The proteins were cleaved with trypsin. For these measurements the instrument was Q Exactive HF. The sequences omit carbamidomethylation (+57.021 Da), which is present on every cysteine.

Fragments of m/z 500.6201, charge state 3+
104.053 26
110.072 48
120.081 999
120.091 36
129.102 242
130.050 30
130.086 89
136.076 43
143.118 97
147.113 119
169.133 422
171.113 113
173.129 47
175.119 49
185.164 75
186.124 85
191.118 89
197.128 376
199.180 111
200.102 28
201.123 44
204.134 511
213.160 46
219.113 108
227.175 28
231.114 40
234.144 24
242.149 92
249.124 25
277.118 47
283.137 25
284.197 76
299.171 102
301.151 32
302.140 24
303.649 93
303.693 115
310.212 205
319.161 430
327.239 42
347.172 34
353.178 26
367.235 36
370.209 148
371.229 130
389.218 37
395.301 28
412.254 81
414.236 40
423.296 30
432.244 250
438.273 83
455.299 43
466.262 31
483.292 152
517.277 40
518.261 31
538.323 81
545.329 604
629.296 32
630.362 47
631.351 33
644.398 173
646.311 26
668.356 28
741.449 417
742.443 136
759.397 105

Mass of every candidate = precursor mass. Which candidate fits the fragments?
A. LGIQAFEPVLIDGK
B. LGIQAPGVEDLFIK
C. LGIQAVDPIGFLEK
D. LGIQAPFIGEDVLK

A; LGIQAFEPVLIDGK. Matched b and y ions stand at 14 for A, 7 for B, 5 for C and 5 for D.

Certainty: 0.99
Identified fragments: 120.081 [F immonium], 545.329 [y5], 204.134 [y2], 319.161 [y3], 169.133 [internal PV-CO], 741.449 [y7], 197.128 [internal PV], 432.244 [y4], 129.102 [y1-H2O], 310.212 [internal PVL], 644.398 [y6], 483.292 [b5], 370.209 [internal GIQA], 371.229 [y7^2+], 147.113 [y1], 171.113 [b2], 199.180 [internal LI-CO], 219.113 [internal AF], 759.397 [b7], 299.171 [internal GIQ], 143.118 [a2], 242.149 [internal IQ], 191.118 [internal AF-CO], 130.086 [y1-NH3], 186.124 [y2-H2O], 538.323 [internal PVLID], 412.254 [b4], 284.197 [b3], 185.164 [internal VL-CO], 630.362 [b6], 277.118 [internal FE], 213.160 [internal VL], 455.299 [a5], 414.236 [y4-H2O], 347.172 [internal QAF], 301.151 [y3-H2O], 466.262 [b5-NH3], 423.296 [internal PVLI], 200.102 [internal QA], 227.175 [internal LI], 249.124 [internal FE-CO]